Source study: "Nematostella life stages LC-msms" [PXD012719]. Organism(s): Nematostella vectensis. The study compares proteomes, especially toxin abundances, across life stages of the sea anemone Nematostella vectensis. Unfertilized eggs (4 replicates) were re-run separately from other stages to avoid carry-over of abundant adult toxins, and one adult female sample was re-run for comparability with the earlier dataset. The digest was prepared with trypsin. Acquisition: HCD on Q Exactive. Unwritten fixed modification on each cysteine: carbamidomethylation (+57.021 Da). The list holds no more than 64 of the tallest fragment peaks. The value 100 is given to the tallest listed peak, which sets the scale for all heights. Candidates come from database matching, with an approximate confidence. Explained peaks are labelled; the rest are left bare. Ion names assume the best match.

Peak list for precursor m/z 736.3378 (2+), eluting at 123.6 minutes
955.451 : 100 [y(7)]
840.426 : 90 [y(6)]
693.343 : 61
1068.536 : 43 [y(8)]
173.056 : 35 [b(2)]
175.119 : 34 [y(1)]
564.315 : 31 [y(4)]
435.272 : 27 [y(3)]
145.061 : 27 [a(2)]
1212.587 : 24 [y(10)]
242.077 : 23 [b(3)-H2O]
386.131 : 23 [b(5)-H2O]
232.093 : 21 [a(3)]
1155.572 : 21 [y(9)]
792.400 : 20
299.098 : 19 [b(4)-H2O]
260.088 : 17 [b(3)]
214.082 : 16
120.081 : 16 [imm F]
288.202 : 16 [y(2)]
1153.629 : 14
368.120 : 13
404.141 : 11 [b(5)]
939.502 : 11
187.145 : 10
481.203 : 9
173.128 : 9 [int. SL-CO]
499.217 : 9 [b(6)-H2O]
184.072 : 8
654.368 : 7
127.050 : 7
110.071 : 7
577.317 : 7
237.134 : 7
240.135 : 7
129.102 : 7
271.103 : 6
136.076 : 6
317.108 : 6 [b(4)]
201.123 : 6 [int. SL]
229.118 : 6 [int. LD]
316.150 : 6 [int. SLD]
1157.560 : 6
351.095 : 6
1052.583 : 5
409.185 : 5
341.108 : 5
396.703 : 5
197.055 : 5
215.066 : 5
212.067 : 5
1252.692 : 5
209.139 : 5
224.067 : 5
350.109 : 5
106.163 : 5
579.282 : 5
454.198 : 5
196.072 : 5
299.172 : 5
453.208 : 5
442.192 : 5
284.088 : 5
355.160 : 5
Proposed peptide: DGSGSLDFEEFLR, 0.99
Formula: C64H94N16O24; Calculated mass: 1470.6627 Da; Share of listed intensity explained: 65%; Backbone bonds with an ion: 10 of 12; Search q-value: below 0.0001; Source protein: EF-hand domain-containing protein (NEMVEDRAFT_v1g131227, A7STK5); Protein positions: 91-103; Species: Nematostella vectensis; Order not fixed by the main ion series: D1-G2, F8-E9
Probably mixed in: HVGDLGNVVAGDDGKACIDMTDALVTLVGEHSVVGR/5 at m/z 736.17, with b(2) 237.134, b(4) 409.185, y(6) 654.368, b(8) 792.400, y(9) 939.502, y(10) 1052.583, y(11) 1153.629